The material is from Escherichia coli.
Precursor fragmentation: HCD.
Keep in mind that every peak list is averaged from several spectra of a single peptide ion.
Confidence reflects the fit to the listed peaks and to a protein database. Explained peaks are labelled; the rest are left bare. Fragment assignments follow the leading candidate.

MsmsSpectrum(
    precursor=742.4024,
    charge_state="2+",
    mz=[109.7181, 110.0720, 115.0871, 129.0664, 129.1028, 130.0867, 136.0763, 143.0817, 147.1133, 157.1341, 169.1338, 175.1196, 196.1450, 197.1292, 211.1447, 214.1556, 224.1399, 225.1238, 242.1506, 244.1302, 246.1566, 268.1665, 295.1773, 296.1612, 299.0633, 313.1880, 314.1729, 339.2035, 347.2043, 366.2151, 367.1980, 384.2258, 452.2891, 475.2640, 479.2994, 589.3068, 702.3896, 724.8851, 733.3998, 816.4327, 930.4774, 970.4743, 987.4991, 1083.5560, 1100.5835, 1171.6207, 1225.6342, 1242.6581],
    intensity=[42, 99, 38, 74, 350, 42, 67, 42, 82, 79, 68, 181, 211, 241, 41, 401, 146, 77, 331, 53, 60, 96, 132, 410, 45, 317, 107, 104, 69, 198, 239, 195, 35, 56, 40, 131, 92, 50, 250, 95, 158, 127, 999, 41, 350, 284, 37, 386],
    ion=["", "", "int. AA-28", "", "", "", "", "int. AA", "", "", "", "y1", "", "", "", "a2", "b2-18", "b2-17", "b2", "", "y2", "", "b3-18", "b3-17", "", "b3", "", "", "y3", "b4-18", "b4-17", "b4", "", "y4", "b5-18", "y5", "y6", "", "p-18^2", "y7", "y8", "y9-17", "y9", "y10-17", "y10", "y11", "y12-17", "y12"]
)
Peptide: QLAAIGNNLNQTAR
Certainty: very strong
PTMs: none; Formula: C61H106N22O21; Theoretical neutral mass: 1482.7903 Da; Share of listed intensity explained: 76%; Bonds covered: 12 of 13